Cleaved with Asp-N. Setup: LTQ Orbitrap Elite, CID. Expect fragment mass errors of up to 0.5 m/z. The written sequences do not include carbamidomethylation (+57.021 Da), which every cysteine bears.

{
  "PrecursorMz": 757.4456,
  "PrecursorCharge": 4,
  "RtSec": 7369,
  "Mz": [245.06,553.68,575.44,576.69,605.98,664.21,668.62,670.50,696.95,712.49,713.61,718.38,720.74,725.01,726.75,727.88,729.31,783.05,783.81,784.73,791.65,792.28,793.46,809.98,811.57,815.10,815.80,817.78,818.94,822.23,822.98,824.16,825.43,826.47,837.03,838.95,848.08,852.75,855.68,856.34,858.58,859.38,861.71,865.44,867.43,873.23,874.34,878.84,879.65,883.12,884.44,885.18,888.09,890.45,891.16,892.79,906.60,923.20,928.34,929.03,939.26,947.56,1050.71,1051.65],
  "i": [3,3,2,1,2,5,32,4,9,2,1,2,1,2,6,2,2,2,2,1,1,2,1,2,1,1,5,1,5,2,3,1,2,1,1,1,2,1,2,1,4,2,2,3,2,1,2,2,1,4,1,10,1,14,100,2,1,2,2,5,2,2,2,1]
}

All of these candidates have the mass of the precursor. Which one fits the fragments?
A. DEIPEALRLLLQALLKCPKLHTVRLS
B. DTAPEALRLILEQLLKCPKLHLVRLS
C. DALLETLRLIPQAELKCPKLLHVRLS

A - DEIPEALRLLLQALLKCPKLHTVRLS.

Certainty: 99%
Matched peaks: 245.06 b_2, 605.98 y_10²⁺, 664.21 y_17³⁺, 712.49 y_6, 726.75 y_12²⁺, 858.58 y_22³⁺, 885.18 b_23³⁺ or y_23-NH3³⁺, 890.45 y_23³⁺, 928.34 y_24³⁺, 1050.71 y_9, 1051.65 y_9+i